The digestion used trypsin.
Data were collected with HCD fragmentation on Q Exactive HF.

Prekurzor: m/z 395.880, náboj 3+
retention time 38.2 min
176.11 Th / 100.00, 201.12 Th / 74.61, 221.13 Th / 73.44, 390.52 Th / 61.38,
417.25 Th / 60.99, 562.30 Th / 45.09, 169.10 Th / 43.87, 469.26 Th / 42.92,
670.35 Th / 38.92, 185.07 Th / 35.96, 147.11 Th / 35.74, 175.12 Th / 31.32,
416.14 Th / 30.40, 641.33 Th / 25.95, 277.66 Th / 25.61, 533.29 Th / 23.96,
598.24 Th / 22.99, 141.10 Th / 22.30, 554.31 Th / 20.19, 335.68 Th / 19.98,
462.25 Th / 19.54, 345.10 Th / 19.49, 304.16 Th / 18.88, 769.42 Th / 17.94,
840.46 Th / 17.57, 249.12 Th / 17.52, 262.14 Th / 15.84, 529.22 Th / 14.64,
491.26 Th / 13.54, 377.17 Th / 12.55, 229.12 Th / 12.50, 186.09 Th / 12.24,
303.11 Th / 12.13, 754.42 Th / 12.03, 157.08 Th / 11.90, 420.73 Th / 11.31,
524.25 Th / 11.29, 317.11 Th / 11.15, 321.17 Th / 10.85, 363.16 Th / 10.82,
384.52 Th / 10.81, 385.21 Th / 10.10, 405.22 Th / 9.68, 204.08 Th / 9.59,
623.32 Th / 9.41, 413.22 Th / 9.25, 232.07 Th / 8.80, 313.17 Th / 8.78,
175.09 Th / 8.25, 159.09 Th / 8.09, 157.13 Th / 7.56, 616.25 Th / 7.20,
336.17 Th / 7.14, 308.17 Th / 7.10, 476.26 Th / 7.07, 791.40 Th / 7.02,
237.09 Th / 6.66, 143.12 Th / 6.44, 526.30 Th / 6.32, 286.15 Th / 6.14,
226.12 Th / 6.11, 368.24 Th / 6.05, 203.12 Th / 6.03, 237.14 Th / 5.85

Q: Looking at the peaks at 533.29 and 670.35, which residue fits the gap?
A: Difference 137.06, in line with histidine (H) (residue mass 137.06).

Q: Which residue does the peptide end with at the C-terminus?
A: Lysine, K.

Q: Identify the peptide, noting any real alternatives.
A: FTPAVHASLDK (0.99)

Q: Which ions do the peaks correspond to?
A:
147.11 y1
221.13 a2
249.12 b2
262.14 y2
308.17 AVH internal
313.17 y9^3
335.68 y6^2
385.21 y7^2
405.22 PAVH internal
420.73 y8^2
462.25 y4
469.26 y9^2
476.26 PAVHA internal
533.29 y5
670.35 y6
769.42 y7
840.46 y8